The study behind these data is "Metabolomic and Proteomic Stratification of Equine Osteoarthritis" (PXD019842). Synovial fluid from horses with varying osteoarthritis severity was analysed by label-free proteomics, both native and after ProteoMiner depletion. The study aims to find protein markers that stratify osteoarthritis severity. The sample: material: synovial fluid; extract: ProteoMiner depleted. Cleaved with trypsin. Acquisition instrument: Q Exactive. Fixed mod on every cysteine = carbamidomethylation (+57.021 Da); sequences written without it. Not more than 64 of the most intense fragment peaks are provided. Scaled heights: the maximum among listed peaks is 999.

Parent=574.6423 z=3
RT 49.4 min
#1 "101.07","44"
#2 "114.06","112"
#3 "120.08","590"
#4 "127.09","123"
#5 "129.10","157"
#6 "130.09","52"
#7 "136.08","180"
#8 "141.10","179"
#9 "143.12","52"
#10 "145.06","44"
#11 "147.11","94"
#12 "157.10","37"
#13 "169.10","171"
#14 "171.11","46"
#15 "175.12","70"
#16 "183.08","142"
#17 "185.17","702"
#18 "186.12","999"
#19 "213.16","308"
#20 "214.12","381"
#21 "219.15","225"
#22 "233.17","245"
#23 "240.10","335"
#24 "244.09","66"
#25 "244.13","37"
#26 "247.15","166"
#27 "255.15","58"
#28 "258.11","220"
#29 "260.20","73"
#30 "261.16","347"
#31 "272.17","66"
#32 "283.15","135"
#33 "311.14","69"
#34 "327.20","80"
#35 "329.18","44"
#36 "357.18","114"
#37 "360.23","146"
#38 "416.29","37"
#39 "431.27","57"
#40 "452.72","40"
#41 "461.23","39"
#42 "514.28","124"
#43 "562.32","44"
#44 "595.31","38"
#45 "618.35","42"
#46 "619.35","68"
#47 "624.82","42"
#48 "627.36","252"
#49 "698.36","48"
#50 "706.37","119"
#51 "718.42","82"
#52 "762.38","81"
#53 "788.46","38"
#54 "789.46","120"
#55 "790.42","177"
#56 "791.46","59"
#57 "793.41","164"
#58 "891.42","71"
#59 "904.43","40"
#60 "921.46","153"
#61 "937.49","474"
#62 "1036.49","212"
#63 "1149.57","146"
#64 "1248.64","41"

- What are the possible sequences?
  NVIFVIDQSGSMAGRK (prob. 99%)

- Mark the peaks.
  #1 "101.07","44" imm Q
#2 "114.06","112" none
#3 "120.08","590" imm F
#4 "127.09","123" none
#5 "129.10","157" y1-H2O
#6 "130.09","52" y1-NH3
#7 "136.08","180" none
#8 "141.10","179" none
#9 "143.12","52" none
#10 "145.06","44" none
#11 "147.11","94" y1
#12 "157.10","37" none
#13 "169.10","171" none
#14 "171.11","46" none
#15 "175.12","70" none
#16 "183.08","142" none
#17 "185.17","702" none
#18 "186.12","999" a2
#19 "213.16","308" none
#20 "214.12","381" b2
#21 "219.15","225" none
#22 "233.17","245" none
#23 "240.10","335" none
#24 "244.09","66" none
#25 "244.13","37" none
#26 "247.15","166" none
#27 "255.15","58" none
#28 "258.11","220" none
#29 "260.20","73" none
#30 "261.16","347" none
#31 "272.17","66" none
#32 "283.15","135" none
#33 "311.14","69" none
#34 "327.20","80" b3
#35 "329.18","44" none
#36 "357.18","114" int. IDQ
#37 "360.23","146" int. VIF
#38 "416.29","37" none
#39 "431.27","57" y4
#40 "452.72","40" y9-NH3(2+)
#41 "461.23","39" y9(2+)
#42 "514.28","124" none
#43 "562.32","44" y5
#44 "595.31","38" none
#45 "618.35","42" none
#46 "619.35","68" none
#47 "624.82","42" y12(2+)
#48 "627.36","252" none
#49 "698.36","48" y13(2+)
#50 "706.37","119" y7
#51 "718.42","82" none
#52 "762.38","81" none
#53 "788.46","38" none
#54 "789.46","120" none
#55 "790.42","177" none
#56 "791.46","59" none
#57 "793.41","164" y8
#58 "891.42","71" none
#59 "904.43","40" y9-NH3
#60 "921.46","153" y9
#61 "937.49","474" none
#62 "1036.49","212" y10
#63 "1149.57","146" y11
#64 "1248.64","41" y12

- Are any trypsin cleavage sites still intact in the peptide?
  The missed-cleavage count is 1, with no cut after R15.